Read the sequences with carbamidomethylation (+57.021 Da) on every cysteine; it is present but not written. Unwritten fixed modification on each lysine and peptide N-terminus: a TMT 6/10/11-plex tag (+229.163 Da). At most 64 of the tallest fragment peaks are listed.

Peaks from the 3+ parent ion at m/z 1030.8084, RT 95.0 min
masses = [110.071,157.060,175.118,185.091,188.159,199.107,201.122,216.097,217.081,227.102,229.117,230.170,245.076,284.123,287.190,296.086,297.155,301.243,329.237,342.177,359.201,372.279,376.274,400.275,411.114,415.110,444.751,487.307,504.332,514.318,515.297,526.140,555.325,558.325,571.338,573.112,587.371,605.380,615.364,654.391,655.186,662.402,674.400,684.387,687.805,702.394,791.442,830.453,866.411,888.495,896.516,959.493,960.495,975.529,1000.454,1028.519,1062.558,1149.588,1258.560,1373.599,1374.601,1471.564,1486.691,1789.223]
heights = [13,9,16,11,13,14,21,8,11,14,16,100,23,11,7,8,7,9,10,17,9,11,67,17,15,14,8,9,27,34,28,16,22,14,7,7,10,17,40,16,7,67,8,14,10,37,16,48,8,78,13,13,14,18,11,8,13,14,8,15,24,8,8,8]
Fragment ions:
mz,ion
376.274,y1
504.332,y2
605.380,y3
662.402,y4
791.442,y5
888.495,y6
444.751,y6^2
975.529,y7
1062.558,y8
1149.588,y9
287.190,b1
400.275,b2
514.318,b3
615.364,b4
702.394,b5
830.453,b6
959.493,b7
1471.564,b11
487.307,y2-NH3
587.371,y3-H2O
684.387,b5-H2O
1028.519,b8-H3PO4
1258.560,b10-H3PO4
1373.599,b11-H3PO4
1486.691,b12-H3PO4
372.279,a2
674.400,a5
185.091,internal-SP
199.107,internal-PE-CO
201.122,internal-DI-CO
216.097,internal-NT
217.081,internal-ES
227.102,internal-PE
229.117,internal-DI
245.076,internal-DE
284.123,internal-PEG
230.170,intact tag
960.495,b7 iso1
1374.601,b11-H3PO4 iso1
Sequences that fit:
  GLNTSQES[+79.9663]DDDILDESSSPEGTQK, 99%
Mods: phosphorylation on S8 | Chemical formula: C117[13C]8H203N30[15N]2O56P | Calculated mass: 3089.3967 Da | Mass error: +2.1 ppm | Share of listed intensity explained: 74% | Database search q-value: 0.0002 | Source protein: Rho guanine nucleotide exchange factor 16 (ARHGEF16, Q5VV41) | Residues: 223-246 | Precursor neutral mass: 3089.403 Da | Stretches of unproven order: S8-D11, I12-E15

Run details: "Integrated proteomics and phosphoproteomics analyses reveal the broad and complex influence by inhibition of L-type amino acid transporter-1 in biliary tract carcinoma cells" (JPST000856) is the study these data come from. Sample from Homo sapiens. Sample conditions: strain: KKU-213; material: biliary tract cancer cells; extract: whole proteome. The sample was digested using trypsin. Source instrument: Q Exactive.